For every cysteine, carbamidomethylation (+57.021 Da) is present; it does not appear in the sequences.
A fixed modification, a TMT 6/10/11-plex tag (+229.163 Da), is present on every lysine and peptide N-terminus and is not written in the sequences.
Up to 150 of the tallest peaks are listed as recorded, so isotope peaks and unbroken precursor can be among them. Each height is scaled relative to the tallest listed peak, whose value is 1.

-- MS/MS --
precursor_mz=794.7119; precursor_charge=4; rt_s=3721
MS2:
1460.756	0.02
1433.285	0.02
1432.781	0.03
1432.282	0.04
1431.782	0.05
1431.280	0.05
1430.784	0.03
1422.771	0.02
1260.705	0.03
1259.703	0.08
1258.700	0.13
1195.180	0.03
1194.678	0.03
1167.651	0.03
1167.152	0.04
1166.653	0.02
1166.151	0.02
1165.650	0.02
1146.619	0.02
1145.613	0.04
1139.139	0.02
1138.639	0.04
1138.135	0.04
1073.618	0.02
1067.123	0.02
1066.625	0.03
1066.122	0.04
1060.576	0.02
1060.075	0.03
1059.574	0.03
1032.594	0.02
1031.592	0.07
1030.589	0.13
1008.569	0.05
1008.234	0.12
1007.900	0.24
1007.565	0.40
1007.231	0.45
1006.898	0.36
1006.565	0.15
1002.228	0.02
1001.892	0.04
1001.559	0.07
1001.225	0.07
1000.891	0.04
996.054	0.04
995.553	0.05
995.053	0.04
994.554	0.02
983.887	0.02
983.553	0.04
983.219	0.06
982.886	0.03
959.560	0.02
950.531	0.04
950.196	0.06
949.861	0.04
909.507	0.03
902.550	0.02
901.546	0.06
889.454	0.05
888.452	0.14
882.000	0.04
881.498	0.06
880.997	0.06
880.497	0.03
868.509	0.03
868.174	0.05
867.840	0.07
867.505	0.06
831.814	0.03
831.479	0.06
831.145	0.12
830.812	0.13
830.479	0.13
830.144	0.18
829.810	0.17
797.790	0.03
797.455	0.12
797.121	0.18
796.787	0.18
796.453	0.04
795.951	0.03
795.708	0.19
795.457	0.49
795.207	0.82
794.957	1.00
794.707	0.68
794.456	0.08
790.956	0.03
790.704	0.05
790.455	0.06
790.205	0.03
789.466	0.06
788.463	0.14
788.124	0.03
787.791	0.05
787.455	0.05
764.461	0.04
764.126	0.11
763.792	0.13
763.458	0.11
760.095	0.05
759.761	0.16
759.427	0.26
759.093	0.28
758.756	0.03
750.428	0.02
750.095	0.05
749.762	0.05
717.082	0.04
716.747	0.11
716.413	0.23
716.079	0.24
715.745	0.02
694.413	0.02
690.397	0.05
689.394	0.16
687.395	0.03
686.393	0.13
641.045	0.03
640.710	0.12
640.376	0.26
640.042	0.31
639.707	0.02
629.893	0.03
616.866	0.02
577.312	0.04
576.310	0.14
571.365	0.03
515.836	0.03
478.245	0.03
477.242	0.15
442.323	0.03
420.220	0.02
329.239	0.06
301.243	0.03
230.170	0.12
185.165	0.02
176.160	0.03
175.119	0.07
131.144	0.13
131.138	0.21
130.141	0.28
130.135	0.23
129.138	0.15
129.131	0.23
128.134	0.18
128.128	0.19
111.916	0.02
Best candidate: VLEDSDLKKSDIDEIVLVGGSTR (99%)
Precursor error: +7.2 ppm
Explained intensity: 73%
Taxon: Mus musculus
Peaks accounted for: 175.12 -> y1, 420.22 -> y4, 477.24 -> y5, 576.31 -> y6, 689.39 -> y7, 788.46 -> y8, 901.55 -> y9, 1030.59 -> y10, 1145.61 -> y11, 1258.70 -> y12, 1460.76 -> y14, 909.51 -> y15²⁺, 763.46 -> y17³⁺, 949.86 -> y22³⁺, 329.24 -> b1, 442.32 -> b2, 571.37 -> b3, 686.39 -> b4, 888.45 -> b6, 959.56 -> b11²⁺, 640.04 -> b11³⁺, 1073.62 -> b13²⁺, 716.08 -> b13³⁺, 1138.14 -> b14²⁺, 759.09 -> b14³⁺, 1194.68 -> b15²⁺, 796.79 -> b15³⁺, 829.81 -> b16³⁺, 867.51 -> b17³⁺, 301.24 -> a1, 790.21 -> precursor-H2O⁴⁺, 790.46 -> precursor-NH3⁴⁺, 794.71 -> precursor⁴⁺, 230.17 -> whole tag, 128.13 -> tag reporter, 128.13 -> tag reporter, 129.13 -> tag reporter, 129.14 -> tag reporter, 130.14 -> tag reporter, 130.14 -> tag reporter, 131.14 -> tag reporter, 131.14 -> tag reporter, 478.25 -> y5 isotope, 577.31 -> y6 isotope, 640.38 -> b11³⁺ isotope, 640.71 -> b11³⁺ 2nd isotope, 641.05 -> b11³⁺ 3rd isotope, 687.40 -> b4 isotope, 690.40 -> y7 isotope, 716.41 -> b13³⁺ isotope, 716.75 -> b13³⁺ 2nd isotope, 717.08 -> b13³⁺ 3rd isotope, 759.43 -> b14³⁺ isotope, 759.76 -> b14³⁺ 2nd isotope, 760.10 -> b14³⁺ 3rd isotope, 763.79 -> y17³⁺ isotope, 764.13 -> y17³⁺ 2nd isotope, 764.46 -> y17³⁺ 3rd isotope, 789.47 -> y8 isotope, 790.70 -> precursor-NH3⁴⁺ isotope, 790.96 -> precursor-NH3⁴⁺ 2nd isotope, 794.96 -> precursor⁴⁺ isotope, 795.21 -> precursor⁴⁺ 2nd isotope, 795.46 -> precursor⁴⁺ 3rd isotope, 797.12 -> b15³⁺ isotope, 797.46 -> b15³⁺ 2nd isotope, 797.79 -> b15³⁺ 3rd isotope, 830.14 -> b16³⁺ isotope, 830.48 -> b16³⁺ 2nd isotope, 830.81 -> b16³⁺ 3rd isotope, 867.84 -> b17³⁺ isotope, 868.17 -> b17³⁺ 2nd isotope, 868.51 -> b17³⁺ 3rd isotope, 889.45 -> b6 isotope, 902.55 -> y9 isotope, 950.20 -> y22³⁺ isotope, 950.53 -> y22³⁺ 2nd isotope, 1031.59 -> y10 isotope, 1032.59 -> y10 2nd isotope, 1138.64 -> b14²⁺ isotope, 1139.14 -> b14²⁺ 2nd isotope, 1146.62 -> y11 isotope, 1195.18 -> b15²⁺ isotope, 1259.70 -> y12 isotope, 1260.71 -> y12 2nd isotope

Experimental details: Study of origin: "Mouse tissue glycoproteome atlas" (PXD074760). The biological material was derived from Mus musculus. Experimental condition: strain: C57BL/6N; material: small intestine; extract: glycopeptide enriched (ZIC-HILIC); sex: 5 male and 5 female mice plus pooled reference in one TMT set. Digestion: trypsin. Acquired on Orbitrap Exploris 240 with HCD.